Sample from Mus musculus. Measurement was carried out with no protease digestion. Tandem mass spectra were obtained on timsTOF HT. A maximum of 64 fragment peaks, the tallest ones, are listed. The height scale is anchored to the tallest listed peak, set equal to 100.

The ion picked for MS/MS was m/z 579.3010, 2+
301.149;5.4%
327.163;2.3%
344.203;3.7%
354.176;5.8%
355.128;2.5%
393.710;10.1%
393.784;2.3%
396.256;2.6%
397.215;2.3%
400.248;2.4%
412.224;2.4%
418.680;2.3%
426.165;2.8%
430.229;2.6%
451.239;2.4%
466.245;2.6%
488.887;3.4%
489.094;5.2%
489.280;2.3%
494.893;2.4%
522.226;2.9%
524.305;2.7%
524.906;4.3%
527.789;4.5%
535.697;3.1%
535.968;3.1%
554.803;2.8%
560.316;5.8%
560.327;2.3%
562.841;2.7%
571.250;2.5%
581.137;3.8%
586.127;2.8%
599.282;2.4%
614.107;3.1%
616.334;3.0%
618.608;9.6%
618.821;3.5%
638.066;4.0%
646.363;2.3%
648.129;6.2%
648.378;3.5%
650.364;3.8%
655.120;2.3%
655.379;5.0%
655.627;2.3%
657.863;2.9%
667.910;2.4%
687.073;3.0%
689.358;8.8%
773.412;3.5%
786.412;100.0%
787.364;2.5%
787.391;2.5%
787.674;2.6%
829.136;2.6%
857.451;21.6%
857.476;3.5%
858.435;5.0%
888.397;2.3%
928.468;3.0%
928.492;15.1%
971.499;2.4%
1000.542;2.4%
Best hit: ASAAAPEARSGLG
Probability: 99%
Modifications: none
Calculated mass: 1156.5836 Da
Explained intensity: 50%
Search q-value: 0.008
From protein: AMP deaminase 2 (Ampd2, Q9DBT5)
Species: Mus musculus
Peak assignments:
301.149,b4
354.176,b5-H2O
393.710,y8++
489.280,y5
560.316,y6
689.358,y7
786.412,y8
857.451,y9
928.492,y10